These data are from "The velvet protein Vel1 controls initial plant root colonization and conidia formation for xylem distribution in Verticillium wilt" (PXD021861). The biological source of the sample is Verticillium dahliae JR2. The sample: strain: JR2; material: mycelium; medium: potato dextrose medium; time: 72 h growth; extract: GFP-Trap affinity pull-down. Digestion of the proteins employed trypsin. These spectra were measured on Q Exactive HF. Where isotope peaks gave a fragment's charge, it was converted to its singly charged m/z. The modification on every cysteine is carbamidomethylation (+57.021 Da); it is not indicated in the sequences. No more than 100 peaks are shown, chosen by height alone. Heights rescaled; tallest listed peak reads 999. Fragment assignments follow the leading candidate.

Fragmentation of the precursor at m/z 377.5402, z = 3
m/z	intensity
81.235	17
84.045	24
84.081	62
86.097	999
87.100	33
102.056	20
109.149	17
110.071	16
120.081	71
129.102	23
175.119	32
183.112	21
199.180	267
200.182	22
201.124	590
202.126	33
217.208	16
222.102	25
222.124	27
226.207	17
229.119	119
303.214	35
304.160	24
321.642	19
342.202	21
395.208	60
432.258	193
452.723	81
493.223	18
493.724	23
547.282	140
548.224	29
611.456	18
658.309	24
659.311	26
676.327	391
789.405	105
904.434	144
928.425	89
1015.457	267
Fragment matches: 303.214 y2; 432.258 y3; 547.282 y4; 676.327 y5; 789.405 y6; 395.208 y6 2+; 904.434 y7; 452.723 y7 2+; 342.202 b3; 129.102 y1-H2O; 658.309 y5-H2O; 199.180 a2; 201.124 internal-ID-CO; 229.119 internal-ID; 84.045 Imm-E-H2O; 84.081 Imm-K-NH3; 86.097 Imm-L/I; 102.056 Imm-E; 87.100 Imm-L/I isotope; 200.182 a2 isotope; 202.126 internal-ID-CO isotope
Candidates, best first: {"LIDIEDERK": "99%"}
Modifications: none | Molecular formula: C48H83N13O18 | Mass error: +0.8 ppm | Bond coverage: 6 of 8 | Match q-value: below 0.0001 | Source protein: 40S ribosomal protein S6 (BJF96_g298, A0A366NXJ3) | Order not fixed by the main ion series: R8-K9